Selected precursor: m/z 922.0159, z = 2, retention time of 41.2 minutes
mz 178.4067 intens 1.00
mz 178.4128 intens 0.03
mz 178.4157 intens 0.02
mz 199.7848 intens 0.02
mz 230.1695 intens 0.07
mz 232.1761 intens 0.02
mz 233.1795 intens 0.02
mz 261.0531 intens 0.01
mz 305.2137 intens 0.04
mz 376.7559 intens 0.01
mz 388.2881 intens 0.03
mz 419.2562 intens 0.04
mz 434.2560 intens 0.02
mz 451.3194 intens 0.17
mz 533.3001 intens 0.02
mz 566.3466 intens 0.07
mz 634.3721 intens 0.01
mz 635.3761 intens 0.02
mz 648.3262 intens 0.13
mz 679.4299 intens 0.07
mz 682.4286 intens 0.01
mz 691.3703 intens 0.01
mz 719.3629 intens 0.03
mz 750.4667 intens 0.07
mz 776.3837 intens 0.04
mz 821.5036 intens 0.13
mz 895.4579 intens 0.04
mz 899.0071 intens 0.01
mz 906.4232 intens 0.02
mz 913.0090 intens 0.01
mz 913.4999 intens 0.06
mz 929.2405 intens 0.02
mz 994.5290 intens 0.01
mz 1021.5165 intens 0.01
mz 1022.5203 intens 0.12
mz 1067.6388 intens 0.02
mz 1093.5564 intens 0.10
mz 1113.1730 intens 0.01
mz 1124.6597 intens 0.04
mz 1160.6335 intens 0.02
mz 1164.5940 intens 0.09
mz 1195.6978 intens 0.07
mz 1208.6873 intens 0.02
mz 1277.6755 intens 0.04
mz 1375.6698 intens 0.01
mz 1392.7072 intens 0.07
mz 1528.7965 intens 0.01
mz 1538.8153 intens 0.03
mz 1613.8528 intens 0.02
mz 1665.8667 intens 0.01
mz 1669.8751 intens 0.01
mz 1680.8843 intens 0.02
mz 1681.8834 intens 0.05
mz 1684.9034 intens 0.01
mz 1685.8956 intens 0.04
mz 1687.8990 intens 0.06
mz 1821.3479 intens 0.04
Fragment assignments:
451.32 y1
566.35 y2
679.43 y3
750.47 y4
821.50 y5
1067.64 y7
1124.66 y8
1195.70 y9
419.26 b1
533.30 b2
648.33 b3
719.36 b4
776.38 b5
1022.52 b7
1093.56 b8
1164.59 b9
1277.68 b10
1392.71 b11
906.42 b6-NH3
1375.67 b11-NH3
691.37 a4
994.53 a7
913.01 p-H2O(2+)
913.50 p-NH3(2+)
305.21 tag ion
Putative IDs:
#1 [TMTpro]-NNDAGFVAALDK[TMTpro] (prob. 99%)
Molecular formula: C69[13C]14H133N17[15N]4O25 | Calculated monoisotopic mass: 1842.0133 Da | Bond coverage: 10 of 11 | Taxon: Homo sapiens | Order taken from the database: F6-V7

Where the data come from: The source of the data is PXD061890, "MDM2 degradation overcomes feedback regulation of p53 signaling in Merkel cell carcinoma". The sample was prepared from Homo sapiens. Enzymatic digestion was performed using trypsin. MS2 spectra: HCD, acquired on Orbitrap Fusion Lumos.